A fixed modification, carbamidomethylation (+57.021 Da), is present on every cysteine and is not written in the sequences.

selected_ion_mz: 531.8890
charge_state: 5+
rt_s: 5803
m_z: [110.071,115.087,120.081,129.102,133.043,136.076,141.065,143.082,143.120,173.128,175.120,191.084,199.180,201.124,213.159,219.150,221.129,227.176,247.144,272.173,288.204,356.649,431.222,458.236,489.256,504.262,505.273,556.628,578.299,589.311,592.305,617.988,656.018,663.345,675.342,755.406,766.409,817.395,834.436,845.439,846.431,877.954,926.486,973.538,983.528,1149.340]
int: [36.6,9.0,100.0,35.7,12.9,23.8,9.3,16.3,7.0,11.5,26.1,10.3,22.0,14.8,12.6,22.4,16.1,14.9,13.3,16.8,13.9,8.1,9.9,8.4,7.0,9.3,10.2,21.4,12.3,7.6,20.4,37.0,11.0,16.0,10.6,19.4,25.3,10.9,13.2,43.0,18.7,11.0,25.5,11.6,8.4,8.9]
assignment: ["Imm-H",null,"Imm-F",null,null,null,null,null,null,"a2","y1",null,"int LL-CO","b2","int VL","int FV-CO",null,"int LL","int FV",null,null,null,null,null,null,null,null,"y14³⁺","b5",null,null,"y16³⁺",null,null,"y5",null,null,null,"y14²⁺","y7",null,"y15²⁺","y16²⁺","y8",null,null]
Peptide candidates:
- LSMFVLLPSHSKDNLKGLEELER (confidence 90%)
PTMs: none; Theoretical neutral mass: 2654.4102 Da; Share of listed intensity explained: 55%; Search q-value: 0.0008; Measured neutral mass: 2654.409 Da

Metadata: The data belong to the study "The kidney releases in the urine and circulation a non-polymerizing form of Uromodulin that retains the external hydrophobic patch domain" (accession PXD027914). Derived from Homo sapiens. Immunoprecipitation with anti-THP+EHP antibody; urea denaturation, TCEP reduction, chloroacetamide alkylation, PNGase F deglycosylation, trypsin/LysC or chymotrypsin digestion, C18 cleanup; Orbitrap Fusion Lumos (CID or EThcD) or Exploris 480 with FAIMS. Sample conditions: material: urine; method: Orbitrap Exploris 480, FAIMS 3 compensation voltages, 180 min gradient. The digestion used trypsin. Fragmentation used: HCD.